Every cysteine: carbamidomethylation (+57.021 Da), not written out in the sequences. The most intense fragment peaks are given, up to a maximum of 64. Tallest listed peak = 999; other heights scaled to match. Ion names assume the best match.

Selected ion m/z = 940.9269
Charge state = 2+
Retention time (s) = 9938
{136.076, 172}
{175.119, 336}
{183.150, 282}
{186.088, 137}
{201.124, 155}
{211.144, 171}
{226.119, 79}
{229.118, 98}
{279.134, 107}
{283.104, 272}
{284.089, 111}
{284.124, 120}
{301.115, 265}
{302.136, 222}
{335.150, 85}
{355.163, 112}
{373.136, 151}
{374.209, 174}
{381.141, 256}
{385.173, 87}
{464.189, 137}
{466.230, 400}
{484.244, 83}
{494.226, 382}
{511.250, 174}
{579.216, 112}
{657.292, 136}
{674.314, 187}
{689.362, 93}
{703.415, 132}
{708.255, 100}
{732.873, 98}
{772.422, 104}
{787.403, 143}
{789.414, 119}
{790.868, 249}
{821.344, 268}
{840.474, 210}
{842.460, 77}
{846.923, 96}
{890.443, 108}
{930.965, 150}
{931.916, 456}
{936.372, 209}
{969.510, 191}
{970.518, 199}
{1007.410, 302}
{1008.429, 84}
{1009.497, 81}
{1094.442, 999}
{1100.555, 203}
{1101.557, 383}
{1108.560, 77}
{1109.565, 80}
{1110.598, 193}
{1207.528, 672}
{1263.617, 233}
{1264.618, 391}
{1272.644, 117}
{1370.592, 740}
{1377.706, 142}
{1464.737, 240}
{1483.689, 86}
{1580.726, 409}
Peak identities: y9 at 1094.442; y11 at 1370.592; y10 at 1207.528; p-H2O++ at 931.916; y13 at 1580.726; b5-NH3 at 494.226; y1 at 175.119; y8 at 1007.410; int PL-CO at 183.150; b3-H2O at 283.104; y6 at 821.344; b3 at 301.115; b4-NH3 at 381.141; y13++ at 790.868; y7 at 936.372; b6 at 674.314; int PLY at 374.209; b5 at 511.250; Imm-Y at 136.076; int PL at 211.144; int LS at 201.124; b7 at 787.403; b2 at 186.088; y3 at 464.189; b6-NH3 at 657.292; y4 at 579.216; b3-NH3 at 284.089; y5 at 708.255; int DL at 229.118; y12 at 1483.689; y2 at 335.150
Best match: QGDPLYLSADLEDECR
Certainty: firm, 99%
PTMs: only the fixed ones; Monoisotopic mass: 1879.8258 Da; Mass error: +7.1 ppm; Bonds covered: 14 of 15; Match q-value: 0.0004; Observed mass: 1879.839 Da; Order not fixed by the main ion series: Q1-G2

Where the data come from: The sample was digested using trypsin. The spectra come from Q Exactive, and fragmentation was by HCD.